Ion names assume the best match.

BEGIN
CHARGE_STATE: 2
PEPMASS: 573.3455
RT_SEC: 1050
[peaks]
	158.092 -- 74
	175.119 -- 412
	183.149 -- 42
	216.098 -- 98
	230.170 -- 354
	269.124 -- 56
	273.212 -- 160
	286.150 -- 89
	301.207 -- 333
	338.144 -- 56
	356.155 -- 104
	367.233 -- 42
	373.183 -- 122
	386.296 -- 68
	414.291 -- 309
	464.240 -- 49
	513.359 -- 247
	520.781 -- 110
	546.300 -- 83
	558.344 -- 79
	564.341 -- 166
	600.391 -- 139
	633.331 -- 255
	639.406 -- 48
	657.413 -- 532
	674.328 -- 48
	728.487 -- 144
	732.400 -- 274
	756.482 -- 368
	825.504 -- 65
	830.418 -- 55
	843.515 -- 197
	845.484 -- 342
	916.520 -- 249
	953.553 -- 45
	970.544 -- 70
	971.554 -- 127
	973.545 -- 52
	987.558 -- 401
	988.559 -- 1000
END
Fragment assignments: y_1 +R (175.12); y_5 (546.30); y_6 +S (633.33); y_7 +V (732.40); y_8 +L (845.48); b_1 +(tmt)-A (301.21); b_2 +L (414.29); b_3 +V (513.36); b_4 +S (600.39); b_5 +G (657.41); b_6 +V (756.48); b_7 +S (843.52); y_1-NH3 (158.09); y_2-NH3 (286.15); y_3-NH3 (373.18); b_5-H2O (639.41); b_7-H2O (825.50); b_8-H2O (953.55); a_1 (273.21); a_2 (386.30); a_6 (728.49); p-H2O++ (564.34); int(SQ) (216.10); whole tag (230.17)
Top candidate: (tmt)-ALVSGVSQR, almost certain
Molecular formula: C46[13C]4H89N14[15N]O15
Calculated mass: 1144.6767 Da
Explained intensity: 66%
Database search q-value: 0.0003
Observed mass: 1144.676 Da

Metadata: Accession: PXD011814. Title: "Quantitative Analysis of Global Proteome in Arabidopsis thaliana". Organism of origin: Arabidopsis thaliana. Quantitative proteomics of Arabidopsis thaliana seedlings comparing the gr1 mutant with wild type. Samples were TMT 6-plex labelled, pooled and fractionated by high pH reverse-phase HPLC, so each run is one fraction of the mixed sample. Sample conditions: material: seedling. The digesting enzyme was trypsin. Recorded with HCD fragmentation (instrument: Q Exactive).